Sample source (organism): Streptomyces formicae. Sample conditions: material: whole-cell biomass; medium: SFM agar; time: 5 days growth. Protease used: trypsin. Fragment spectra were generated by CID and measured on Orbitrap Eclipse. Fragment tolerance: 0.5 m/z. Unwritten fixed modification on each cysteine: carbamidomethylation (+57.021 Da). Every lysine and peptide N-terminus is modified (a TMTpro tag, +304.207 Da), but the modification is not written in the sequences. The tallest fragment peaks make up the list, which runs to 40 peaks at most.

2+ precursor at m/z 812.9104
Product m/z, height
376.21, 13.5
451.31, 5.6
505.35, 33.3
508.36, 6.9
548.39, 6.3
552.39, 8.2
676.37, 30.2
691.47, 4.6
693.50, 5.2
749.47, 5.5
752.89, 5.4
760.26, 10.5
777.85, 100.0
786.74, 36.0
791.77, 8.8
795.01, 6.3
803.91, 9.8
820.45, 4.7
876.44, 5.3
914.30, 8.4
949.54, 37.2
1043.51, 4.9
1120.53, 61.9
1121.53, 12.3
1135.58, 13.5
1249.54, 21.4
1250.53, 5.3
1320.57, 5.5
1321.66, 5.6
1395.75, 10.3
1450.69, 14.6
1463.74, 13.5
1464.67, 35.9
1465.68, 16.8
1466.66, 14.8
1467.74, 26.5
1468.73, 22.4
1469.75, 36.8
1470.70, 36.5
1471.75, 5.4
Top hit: AEPFAEWWER (99%)
Molecular formula: C71[13C]7H106N16[15N]2O20; Mass error: +3.5 ppm; Explained intensity: 38%; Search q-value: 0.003; Protein: DUF6879 domain-containing protein (KY5_5006c, A0A291QEW5); Protein positions: 163-172; Organism: Streptomyces formicae; Measured neutral mass: 1623.806 Da
Interpreted peaks:
y(8): 1120.53
b(6): 949.54
b(2): 505.35
y(4): 676.37
y(9): 1249.54
b(9): 1450.69
b(1): 376.21
b(7): 1135.58
y(8) 13C: 1121.53
precursor-H2O++: 803.91
b(8): 1321.66
b(4): 749.47
y(9) 13C: 1250.53
y(6): 876.44
b(5): 820.45